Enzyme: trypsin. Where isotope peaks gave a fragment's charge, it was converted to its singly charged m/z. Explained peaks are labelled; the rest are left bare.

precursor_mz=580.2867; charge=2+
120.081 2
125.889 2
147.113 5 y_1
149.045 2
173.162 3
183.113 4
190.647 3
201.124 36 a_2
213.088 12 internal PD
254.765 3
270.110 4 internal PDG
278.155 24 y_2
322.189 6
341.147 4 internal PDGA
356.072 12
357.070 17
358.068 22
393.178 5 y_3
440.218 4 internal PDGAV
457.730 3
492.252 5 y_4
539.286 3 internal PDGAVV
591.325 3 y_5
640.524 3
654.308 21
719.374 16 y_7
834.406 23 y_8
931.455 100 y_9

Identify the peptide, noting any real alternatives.
EVPDGAVVDMK
Posterior probability: 0.99

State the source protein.
Heterogeneous nuclear ribonucleoprotein U-like protein 1 (LOC113505054, A0A7E5WSU1, Trichoplusia ni), residues 952 to 962.

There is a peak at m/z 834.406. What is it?
Peak at m/z 834.406, assigned y_8: the last 8 residues (DGAVVDMK), charge 1+.

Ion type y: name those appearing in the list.
y1, y2, y3, y4, y5, y7, y8 and y9.

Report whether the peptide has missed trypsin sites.
Zero.